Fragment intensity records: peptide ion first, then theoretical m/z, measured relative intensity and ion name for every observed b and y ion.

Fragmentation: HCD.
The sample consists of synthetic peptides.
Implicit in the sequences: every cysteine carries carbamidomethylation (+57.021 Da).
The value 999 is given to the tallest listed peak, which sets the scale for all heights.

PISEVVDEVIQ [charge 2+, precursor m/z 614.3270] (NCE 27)
* 147.08 999 "y1+"
* 211.14 20 "b2+"
* 260.16 470 "y2+"
* 298.18 20 "b3+"
* 359.23 10 "y3+"
* 427.22 90 "b4+"
* 488.27 10 "y4+"
* 526.29 210 "b5+"
* 625.36 200 "b6+"
* 740.38 140 "b7+"
* 869.43 519 "b8+"
* 968.49 679 "b9+"
* 1081.58 170 "b10+"

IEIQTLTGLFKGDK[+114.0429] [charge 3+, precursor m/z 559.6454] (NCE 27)
* 243.13 999 "b2+"
* 261.16 130 "y1+"
* 356.22 110 "b3+"
* 376.18 30 "y2+"
* 411.23 60 "y6++"
* 439.74 40 "y7++"
* 484.28 60 "b4+"
* 490.26 130 "y8++"
* 546.81 50 "y9++"
* 561.30 130 "y4+"
* 585.32 140 "b5+"
* 597.33 120 "y10++"
* 661.36 400 "y11++"
* 698.41 40 "b6+"
* 708.37 360 "y5+"
* 708.89 160 "b13++"
* 717.90 509 "y12++"
* 782.42 310 "y13++"
* 821.45 150 "y6+"
* 856.48 50 "b8+"
* 878.47 410 "y7+"
* 979.52 470 "y8+"
* 1092.60 90 "y9+"
* 1193.65 190 "y10+"

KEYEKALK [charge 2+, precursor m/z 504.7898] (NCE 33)
* 147.11 711 "y1+"
* 258.14 200 "b2+"
* 260.20 200 "y2+"
* 331.23 266 "y3+"
* 375.20 44 "b6++"
* 421.21 133 "b3+"
* 431.74 89 "b7++"
* 440.74 44 "y7++"
* 459.33 266 "y4+"
* 550.25 133 "b4+"
* 588.37 178 "y5+"
* 678.35 133 "b5+"
* 749.38 155 "b6+"
* 751.43 843 "y6+"
* 862.47 400 "b7+"
* 880.48 999 "y7+"

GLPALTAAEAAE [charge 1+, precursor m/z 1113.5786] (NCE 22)
* 339.20 40 "b4+"
* 419.18 10 "y4+"
* 452.29 140 "b5+"
* 490.21 20 "y5+"
* 553.33 210 "b6+"
* 561.25 70 "y6+"
* 624.37 300 "b7+"
* 662.30 130 "y7+"
* 695.41 519 "b8+"
* 775.38 60 "y8+"
* 824.45 689 "b9+"
* 895.49 999 "b10+"
* 943.47 370 "y10+"
* 966.53 769 "b11+"

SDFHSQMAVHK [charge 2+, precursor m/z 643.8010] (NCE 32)
* 147.11 440 "y1+"
* 284.17 939 "y2+"
* 383.24 150 "y3+"
* 454.28 140 "y4+"
* 469.24 639 "y8++"
* 487.19 300 "b4+"
* 542.77 569 "y9++"
* 570.75 210 "b10++"
* 574.23 210 "b5+"
* 702.28 160 "b6+"
* 713.38 160 "y6+"
* 800.41 999 "y7+"
* 833.32 150 "b7+"
* 904.36 589 "b8+"
* 937.47 200 "y8+"
* 1003.43 679 "b9+"
* 1140.49 120 "b10+"

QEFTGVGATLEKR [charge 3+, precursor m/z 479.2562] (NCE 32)
* 152.11 10 "y2++"
* 175.12 190 "y1+"
* 258.11 90 "b2+"
* 273.17 100 "y4++"
* 303.21 340 "y2+"
* 323.70 240 "y5++"
* 359.22 110 "y6++"
* 387.73 529 "y7++"
* 405.18 20 "b3+"
* 432.26 340 "y3+"
* 437.26 170 "y8++"
* 465.77 480 "y9++"
* 516.30 420 "y10++"
* 545.34 400 "y4+"
* 563.25 30 "b5+"
* 589.83 140 "y11++"
* 646.39 579 "y5+"
* 717.43 210 "y6+"
* 774.45 999 "y7+"
* 873.52 40 "y8+"
* 930.54 160 "y9+"
* 1031.58 30 "y10+"

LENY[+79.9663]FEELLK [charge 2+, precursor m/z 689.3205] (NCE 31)
* 147.11 290 "y1+"
* 243.13 490 "b2+"
* 260.20 210 "y2+"
* 357.18 100 "b3+"
* 373.28 200 "y3+"
* 502.32 210 "y4+"
* 568.26 160 "y8++"
* 600.21 110 "b4+"
* 631.37 220 "y5+"
* 632.78 70 "y9++"
* 747.27 40 "b5+"
* 778.43 420 "y6+"
* 876.32 140 "b6+"
* 1005.36 90 "b7+"
* 1021.46 340 "y7+"
* 1135.51 999 "y8+"
* 1264.55 80 "y9+"

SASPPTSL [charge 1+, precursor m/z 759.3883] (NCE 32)
* 159.08 10 "b2+"
* 246.11 20 "b3+"
* 343.16 10 "b4+"
* 417.23 130 "y4+"
* 514.29 999 "y5+"
* 541.26 20 "b6+"
* 601.32 60 "y6+"
* 628.29 40 "b7+"

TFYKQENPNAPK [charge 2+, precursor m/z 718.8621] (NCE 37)
* 147.11 230 "y1+"
* 244.17 999 "y2+"
* 249.12 689 "b2+"
* 315.20 230 "y3+"
* 412.19 40 "b3+"
* 429.25 40 "y4+"
* 449.22 30 "y8++"
* 456.22 30 "b7++"
* 513.27 160 "y9++"
* 526.30 529 "y5+"
* 594.80 60 "y10++"
* 597.28 30 "b10++"
* 640.34 200 "y6+"
* 668.34 110 "b5+"
* 769.38 230 "y7+"
* 797.38 80 "b6+"
* 897.44 350 "y8+"
* 911.43 150 "b7+"
* 1025.54 270 "y9+"
* 1188.60 150 "y10+"
* 1193.56 20 "b10+"

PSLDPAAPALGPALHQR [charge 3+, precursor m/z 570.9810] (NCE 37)
* 175.12 110 "y1+"
* 185.09 180 "b2+"
* 220.62 40 "y3++"
* 277.16 20 "y4++"
* 298.18 50 "b3+"
* 303.18 130 "y2+"
* 361.21 220 "y6++"
* 389.72 180 "y7++"
* 413.20 639 "b4+"
* 440.24 280 "y3+"
* 446.26 50 "y8++"
* 510.26 80 "b5+"
* 530.31 160 "y10++"
* 553.32 220 "y4+"
* 565.83 40 "y11++"
* 581.29 200 "b6+"
* 624.36 240 "y5+"
* 649.87 20 "y13++"
* 652.33 619 "b7+"
* 721.41 659 "y6+"
* 778.43 999 "y7+"
* 820.42 170 "b9+"
* 891.52 340 "y8+"
* 962.55 210 "y9+"
* 990.53 20 "b11+"
* 1059.61 599 "y10+"
* 1130.64 60 "y11+"
* 1201.68 20 "y12+"

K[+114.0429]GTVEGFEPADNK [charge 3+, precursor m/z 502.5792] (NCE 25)
* 147.11 10 "y1+"
* 261.16 110 "y2+"
* 272.64 400 "y5++"
* 300.17 10 "b2+"
* 315.17 10 "b5++"
* 343.68 20 "b6++"
* 376.18 50 "y3+"
* 401.21 30 "b3+"
* 410.70 10 "y7++"
* 417.21 40 "b7++"
* 447.22 70 "y4+"
* 481.73 40 "b8++"
* 500.28 80 "b4+"
* 544.27 999 "y5+"
* 629.33 120 "b5+"
* 673.32 150 "y6+"
* 686.35 370 "b6+"
* 820.38 20 "y7+"
* 833.42 300 "b7+"
* 877.41 50 "y8+"
* 962.46 130 "b8+"

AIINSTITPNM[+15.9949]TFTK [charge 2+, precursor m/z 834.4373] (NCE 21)
* 147.11 20 "y1+"
* 185.13 120 "b2+"
* 248.16 40 "y2+"
* 298.21 100 "b3+"
* 395.23 30 "y3+"
* 412.26 110 "b4+"
* 496.28 30 "y4+"
* 499.29 100 "b5+"
* 600.34 150 "b6+"
* 685.83 90 "y12++"
* 713.42 160 "b7+"
* 742.38 270 "y13++"
* 757.35 10 "y6+"
* 814.47 160 "b8+"
* 854.41 689 "y7+"
* 955.46 999 "y8+"
* 1068.54 350 "y9+"
* 1169.59 220 "y10+"
* 1172.60 10 "b11+"
* 1256.62 170 "y11+"
* 1273.65 10 "b12+"
* 1370.66 190 "y12+"
* 1420.71 20 "b13+"
* 1483.75 30 "y13+"

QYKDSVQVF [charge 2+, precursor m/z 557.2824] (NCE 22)
* 166.09 769 "y1+"
* 265.15 799 "y2+"
* 292.13 70 "b2+"
* 393.21 110 "y3+"
* 425.21 999 "b7++"
* 474.74 949 "b8++"
* 721.35 190 "b6+"
* 822.44 130 "y7+"
* 849.41 969 "b7+"
* 948.48 220 "b8+"

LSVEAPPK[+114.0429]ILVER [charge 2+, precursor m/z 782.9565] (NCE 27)
* 175.12 30 "y1+"
* 201.12 70 "b2+"
* 300.19 20 "b3+"
* 304.16 30 "y2+"
* 403.23 20 "y3+"
* 429.23 90 "b4+"
* 484.80 30 "y7++"
* 500.27 90 "b5+"
* 516.31 30 "y4+"
* 533.32 729 "y8++"
* 568.84 70 "y9++"
* 629.40 30 "y5+"
* 633.36 30 "y10++"
* 682.90 60 "y11++"
* 726.41 60 "y12++"
* 968.59 120 "y7+"
* 1065.64 999 "y8+"
* 1136.68 160 "y9+"
* 1265.72 100 "y10+"